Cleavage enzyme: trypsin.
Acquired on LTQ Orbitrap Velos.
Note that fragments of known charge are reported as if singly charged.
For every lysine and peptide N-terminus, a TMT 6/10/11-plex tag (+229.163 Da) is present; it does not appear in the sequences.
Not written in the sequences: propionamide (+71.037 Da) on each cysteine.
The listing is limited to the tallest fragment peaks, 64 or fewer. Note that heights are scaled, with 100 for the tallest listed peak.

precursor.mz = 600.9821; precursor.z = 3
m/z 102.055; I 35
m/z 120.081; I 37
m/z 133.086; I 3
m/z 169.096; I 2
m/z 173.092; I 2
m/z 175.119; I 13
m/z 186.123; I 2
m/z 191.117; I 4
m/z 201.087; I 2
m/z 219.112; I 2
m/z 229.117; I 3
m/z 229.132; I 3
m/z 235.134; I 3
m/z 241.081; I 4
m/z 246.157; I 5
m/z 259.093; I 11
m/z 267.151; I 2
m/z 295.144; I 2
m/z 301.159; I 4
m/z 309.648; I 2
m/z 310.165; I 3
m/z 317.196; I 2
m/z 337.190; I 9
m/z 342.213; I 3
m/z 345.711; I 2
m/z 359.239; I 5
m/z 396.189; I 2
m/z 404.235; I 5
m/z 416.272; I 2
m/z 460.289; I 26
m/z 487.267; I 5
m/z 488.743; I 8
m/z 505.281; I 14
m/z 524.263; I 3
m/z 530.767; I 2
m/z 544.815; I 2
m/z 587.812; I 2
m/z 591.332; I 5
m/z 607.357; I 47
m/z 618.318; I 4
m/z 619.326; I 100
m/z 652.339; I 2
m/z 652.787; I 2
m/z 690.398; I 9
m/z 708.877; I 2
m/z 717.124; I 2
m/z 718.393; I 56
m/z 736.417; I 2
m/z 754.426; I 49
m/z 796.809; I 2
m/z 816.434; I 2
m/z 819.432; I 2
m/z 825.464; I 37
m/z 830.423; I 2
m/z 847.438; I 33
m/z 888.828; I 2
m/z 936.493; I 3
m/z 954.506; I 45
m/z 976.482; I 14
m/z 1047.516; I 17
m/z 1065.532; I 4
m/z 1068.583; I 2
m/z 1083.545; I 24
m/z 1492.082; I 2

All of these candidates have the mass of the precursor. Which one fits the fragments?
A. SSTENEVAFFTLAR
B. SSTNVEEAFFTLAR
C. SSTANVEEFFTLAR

Option B, SSTNVEEAFFTLAR.

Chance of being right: 99%
Ions assigned: 619.33 = b4; 718.39 = b5; 754.43 = y6; 607.36 = y5; 954.51 = y8; 120.08 = imm. F; 825.46 = y7; 102.06 = imm. E; 847.44 = b6; 460.29 = y4; 1083.55 = y9; 1047.52 = b8; 505.28 = b3; 976.48 = b7; 175.12 = y1; 259.09 = int. EE; 690.40 = a5; 591.33 = a4; 246.16 = y2; 359.24 = y3; 404.24 = b2; 487.27 = b3-H2O; 241.08 = int. EE-H2O; 1065.53 = y9-H2O; 191.12 = int. AF-CO; 229.13 = y2-NH3; 936.49 = y8-H2O; 229.12 = int. VE; 342.21 = y3-NH3; 201.09 = int. EA; 267.15 = int. FF-CO; 295.14 = int. FF; 219.11 = int. AF; 173.09 = int. EA-CO; 736.42 = y6-H2O